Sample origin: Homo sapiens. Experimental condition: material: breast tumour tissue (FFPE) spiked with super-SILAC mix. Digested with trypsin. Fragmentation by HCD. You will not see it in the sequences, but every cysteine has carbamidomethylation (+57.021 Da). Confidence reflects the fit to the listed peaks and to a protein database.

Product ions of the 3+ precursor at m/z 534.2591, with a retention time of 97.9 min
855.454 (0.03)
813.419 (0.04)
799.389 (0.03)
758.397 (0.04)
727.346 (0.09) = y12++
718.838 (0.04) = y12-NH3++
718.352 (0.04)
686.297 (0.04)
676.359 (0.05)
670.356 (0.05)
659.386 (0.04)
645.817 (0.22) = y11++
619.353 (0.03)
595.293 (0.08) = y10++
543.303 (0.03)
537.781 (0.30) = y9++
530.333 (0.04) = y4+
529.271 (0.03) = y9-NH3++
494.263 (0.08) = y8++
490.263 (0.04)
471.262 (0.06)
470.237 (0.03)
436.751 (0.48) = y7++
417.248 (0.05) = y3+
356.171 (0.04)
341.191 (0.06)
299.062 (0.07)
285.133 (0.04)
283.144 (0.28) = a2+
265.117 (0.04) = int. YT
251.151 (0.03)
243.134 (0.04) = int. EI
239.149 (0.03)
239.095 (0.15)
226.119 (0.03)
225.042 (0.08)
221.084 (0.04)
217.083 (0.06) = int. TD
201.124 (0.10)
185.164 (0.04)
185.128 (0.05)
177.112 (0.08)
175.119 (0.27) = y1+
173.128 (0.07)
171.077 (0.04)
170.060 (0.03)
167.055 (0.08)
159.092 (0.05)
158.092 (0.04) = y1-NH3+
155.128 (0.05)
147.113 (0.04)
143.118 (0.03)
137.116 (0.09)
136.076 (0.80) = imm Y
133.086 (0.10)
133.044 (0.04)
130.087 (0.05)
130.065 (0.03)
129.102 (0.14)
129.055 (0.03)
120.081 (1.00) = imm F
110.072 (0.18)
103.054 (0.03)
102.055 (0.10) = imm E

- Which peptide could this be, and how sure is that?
  FYTDSN[Deamidated]GREILER
Confidence: 0.99

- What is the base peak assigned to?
  m/z 120.081 represents imm F, namely the immonium ion of phenylalanine.

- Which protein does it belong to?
  Lysosomal alpha-mannosidase (MAN2B1, O00754), residues 743 to 755.

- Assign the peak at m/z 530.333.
  Ion y4+ is the peak at m/z 530.333: the last 4 residues (ILER), charge 1+.